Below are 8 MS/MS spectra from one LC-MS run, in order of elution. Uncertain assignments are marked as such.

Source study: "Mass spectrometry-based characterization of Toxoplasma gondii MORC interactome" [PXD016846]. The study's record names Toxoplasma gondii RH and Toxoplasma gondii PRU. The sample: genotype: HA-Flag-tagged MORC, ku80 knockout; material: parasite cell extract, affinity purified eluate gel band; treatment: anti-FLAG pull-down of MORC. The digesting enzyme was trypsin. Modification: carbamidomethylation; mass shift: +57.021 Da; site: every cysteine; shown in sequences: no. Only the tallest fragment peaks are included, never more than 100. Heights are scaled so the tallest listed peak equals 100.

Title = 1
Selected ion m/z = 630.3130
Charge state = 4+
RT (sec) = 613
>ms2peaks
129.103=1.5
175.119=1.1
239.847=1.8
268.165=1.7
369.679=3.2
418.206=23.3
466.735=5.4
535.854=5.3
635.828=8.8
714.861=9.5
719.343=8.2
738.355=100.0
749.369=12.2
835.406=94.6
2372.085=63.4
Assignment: ATIKDEQRNDVASSAPPPEEAHR [90%]
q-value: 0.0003
Source protein: Uncharacterized protein (BN1205_003070, B6KH95)
Species: Toxoplasma gondii
What each peak is: 175.119 is y1 | 268.165 is b3-H2O | 369.679 is y6(2+) | 418.206 is y7(2+) | 466.735 is y8(2+) | 635.828 is b11(2+) | 714.861 is b13(2+) | 738.355 is y6 | 749.369 is b14-H2O(2+) | 835.406 is y7

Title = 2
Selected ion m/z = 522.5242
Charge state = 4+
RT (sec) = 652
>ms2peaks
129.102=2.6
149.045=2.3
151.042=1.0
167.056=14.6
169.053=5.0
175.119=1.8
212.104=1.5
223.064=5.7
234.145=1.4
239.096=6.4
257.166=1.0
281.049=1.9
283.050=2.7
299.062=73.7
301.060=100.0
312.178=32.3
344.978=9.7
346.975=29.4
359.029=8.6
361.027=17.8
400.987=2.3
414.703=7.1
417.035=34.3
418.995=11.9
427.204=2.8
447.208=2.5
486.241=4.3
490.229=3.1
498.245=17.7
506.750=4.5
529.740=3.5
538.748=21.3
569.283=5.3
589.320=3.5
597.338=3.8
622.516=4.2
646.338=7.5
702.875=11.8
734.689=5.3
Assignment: LPNKELINRDPNNAADHR [90%]
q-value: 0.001
Source protein: Corepressor complex CRC230 (BN1205_106750, A0A0F7V117)
Species: Toxoplasma gondii
What each peak is: 175.119 is y1 | 312.178 is y2 | 427.204 is y3 | 498.245 is y4 | 569.283 is y5 | 597.338 is b10(2+) | 702.875 is b12(2+)

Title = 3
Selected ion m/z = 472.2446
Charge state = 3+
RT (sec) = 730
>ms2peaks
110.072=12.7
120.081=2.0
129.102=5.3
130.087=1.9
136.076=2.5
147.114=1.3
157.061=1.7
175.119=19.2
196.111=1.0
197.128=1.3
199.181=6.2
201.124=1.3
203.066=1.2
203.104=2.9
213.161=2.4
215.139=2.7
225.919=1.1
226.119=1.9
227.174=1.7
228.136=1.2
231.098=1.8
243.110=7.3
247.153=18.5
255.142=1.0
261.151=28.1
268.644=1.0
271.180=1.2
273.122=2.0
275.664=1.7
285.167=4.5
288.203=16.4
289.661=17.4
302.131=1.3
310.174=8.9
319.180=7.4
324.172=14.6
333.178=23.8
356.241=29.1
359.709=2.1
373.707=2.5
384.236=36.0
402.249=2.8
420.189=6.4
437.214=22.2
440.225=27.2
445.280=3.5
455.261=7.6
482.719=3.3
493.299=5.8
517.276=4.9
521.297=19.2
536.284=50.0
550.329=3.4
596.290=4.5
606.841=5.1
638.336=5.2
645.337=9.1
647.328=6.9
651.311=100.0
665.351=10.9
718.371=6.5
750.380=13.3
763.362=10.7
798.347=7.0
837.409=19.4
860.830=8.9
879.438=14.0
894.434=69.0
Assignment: RQVHGSVDVFDR [99%]
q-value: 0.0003
Source protein: Corepressor complex CRC230 (BN1205_106750, A0A0F7V117)
Species: Toxoplasma gondii
What each peak is: 110.072 is H immonium | 120.081 is F immonium | 175.119 is y1 | 228.136 is internal QV | 261.151 is b4(2+) | 268.644 is y4(2+) | 273.122 is y2-NH3 | 285.167 is b2 | 289.661 is b5(2+) | 324.172 is b6-H2O(2+) | 333.178 is b6(2+) | 356.241 is a3 | 373.707 is b7-H2O(2+) | 384.236 is b3 | 420.189 is y3-NH3 | 437.214 is y3 | 440.225 is b8(2+) | 493.299 is a4 | 521.297 is b4 | 536.284 is y4 | 651.311 is y5 | 665.351 is b6 | 750.380 is y6 | 837.409 is y7 | 879.438 is b8 | 894.434 is y8

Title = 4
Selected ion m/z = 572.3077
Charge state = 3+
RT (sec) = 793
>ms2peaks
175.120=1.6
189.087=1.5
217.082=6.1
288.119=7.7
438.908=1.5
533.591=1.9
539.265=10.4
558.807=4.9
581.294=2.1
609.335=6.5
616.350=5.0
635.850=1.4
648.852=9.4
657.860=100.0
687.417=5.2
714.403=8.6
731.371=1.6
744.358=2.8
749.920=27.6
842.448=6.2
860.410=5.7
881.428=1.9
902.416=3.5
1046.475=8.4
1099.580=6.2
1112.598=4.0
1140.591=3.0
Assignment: SEALPTSAVSRPSSAVR [90%]
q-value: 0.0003
What each peak is: 175.120 is y1 | 189.087 is a2 | 217.082 is b2 | 288.119 is b3 | 558.807 is y11(2+) | 581.294 is b6-H2O | 609.335 is y12(2+) | 616.350 is y6 | 648.852 is y13-H2O(2+) | 657.860 is y13(2+) | 714.403 is y14(2+) | 749.920 is y15(2+) | 842.448 is y8-NH3 | 1099.580 is b11

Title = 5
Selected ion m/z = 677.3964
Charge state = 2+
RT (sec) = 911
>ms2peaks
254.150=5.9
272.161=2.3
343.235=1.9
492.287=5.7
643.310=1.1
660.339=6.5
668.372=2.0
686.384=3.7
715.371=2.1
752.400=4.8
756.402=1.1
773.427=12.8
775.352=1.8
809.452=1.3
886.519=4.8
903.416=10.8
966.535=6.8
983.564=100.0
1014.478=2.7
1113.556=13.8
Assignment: LSAVPILNNEKR [90%]
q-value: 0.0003
Source protein: Uncharacterized protein (TGVEG_310177, A0A125YPX0)
Species: Toxoplasma gondii
What each peak is: 254.150 is b3-H2O | 272.161 is b3 | 492.287 is y8(2+) | 643.310 is y5-NH3 | 660.339 is y5 | 756.402 is y6-NH3 | 773.427 is y6 | 886.519 is y7 | 966.535 is y8-NH3 | 983.564 is y8

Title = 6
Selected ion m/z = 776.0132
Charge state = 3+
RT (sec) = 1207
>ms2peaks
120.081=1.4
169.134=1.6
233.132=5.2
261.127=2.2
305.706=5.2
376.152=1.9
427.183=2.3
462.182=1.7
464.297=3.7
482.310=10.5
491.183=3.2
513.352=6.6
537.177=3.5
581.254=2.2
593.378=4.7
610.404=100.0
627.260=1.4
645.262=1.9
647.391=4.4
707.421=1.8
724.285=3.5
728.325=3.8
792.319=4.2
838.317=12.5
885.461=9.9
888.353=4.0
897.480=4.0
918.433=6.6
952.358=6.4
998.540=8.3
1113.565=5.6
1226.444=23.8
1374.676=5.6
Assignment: M(ox)LDDPGFCFNDICDPPLRK [99%]
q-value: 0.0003
Source protein: PHD-finger domain-containing protein (BN1205_024690, V4ZPR2)
Species: Toxoplasma gondii
What each peak is: 120.081 is F immonium | 233.132 is a2 | 261.127 is b2 | 305.706 is y5(2+) | 376.152 is b3 | 427.183 is b4-CH4SO | 462.182 is internal PGFC | 464.297 is internal PPLR | 491.183 is b4 | 513.352 is y4 | 537.177 is internal CFND | 581.254 is b6-CH4SO | 593.378 is y5-NH3 | 610.404 is y5 | 645.262 is b6 | 707.421 is y6-H2O | 728.325 is b7-CH4SO | 792.319 is b7 | 885.461 is y7 | 888.353 is b8-CH4SO | 918.433 is y15(2+) | 952.358 is b8 | 998.540 is y8 | 1113.565 is y9 | 1374.676 is y11

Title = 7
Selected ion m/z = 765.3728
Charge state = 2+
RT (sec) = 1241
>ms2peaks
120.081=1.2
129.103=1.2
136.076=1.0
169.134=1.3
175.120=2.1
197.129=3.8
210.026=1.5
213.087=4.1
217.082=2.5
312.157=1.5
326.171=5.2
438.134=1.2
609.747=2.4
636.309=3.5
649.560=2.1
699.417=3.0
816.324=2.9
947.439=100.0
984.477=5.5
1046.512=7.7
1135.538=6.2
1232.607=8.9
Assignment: unknown

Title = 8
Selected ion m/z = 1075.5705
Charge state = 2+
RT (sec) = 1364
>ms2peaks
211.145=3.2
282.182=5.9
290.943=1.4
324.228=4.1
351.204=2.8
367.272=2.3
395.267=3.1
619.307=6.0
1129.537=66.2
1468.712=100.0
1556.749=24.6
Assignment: APLLSLSPELPLGNEGQGETK [90%]
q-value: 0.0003
Source protein: AP2 domain transcription factor AP2V-2 (BN1205_033270, V4ZE20)
Species: Toxoplasma gondii
What each peak is: 211.145 is internal PL | 282.182 is b3 | 324.228 is internal PLL | 367.272 is a4 | 395.267 is b4 | 619.307 is y6